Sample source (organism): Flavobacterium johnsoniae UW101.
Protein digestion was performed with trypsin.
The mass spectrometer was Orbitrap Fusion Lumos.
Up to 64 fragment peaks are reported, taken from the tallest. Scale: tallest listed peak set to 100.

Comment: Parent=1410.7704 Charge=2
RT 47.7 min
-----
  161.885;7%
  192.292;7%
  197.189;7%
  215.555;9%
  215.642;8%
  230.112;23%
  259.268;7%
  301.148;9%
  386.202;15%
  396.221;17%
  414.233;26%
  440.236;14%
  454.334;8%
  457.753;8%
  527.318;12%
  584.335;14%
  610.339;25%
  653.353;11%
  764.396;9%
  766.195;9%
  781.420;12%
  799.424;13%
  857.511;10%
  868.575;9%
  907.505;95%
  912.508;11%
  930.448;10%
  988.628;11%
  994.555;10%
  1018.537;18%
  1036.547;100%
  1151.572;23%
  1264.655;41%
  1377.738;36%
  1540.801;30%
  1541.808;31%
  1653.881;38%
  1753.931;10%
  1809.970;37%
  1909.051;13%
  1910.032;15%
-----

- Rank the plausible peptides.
  LATQIGSQLVGVLYILDEPSIGLHQR
Confidence: secure

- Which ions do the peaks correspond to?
  y9 1036.547
y8 907.505
y11 1264.655
y14 1653.881
y16 1809.970
y12 1377.738
y13 M+1 1541.808
y13 1540.801
b4 414.233
y5 610.339
y10 1151.572
TQ internal 230.112
y9-H2O 1018.537
b4-H2O 396.221
QIGS internal 386.202
y3 440.236
b6 584.335
y17 1909.051
b8 799.424
b5 527.318
b8-H2O 781.420
b9 912.508
b7-H2O 653.353
b10-NH3 994.555
ATQ internal 301.148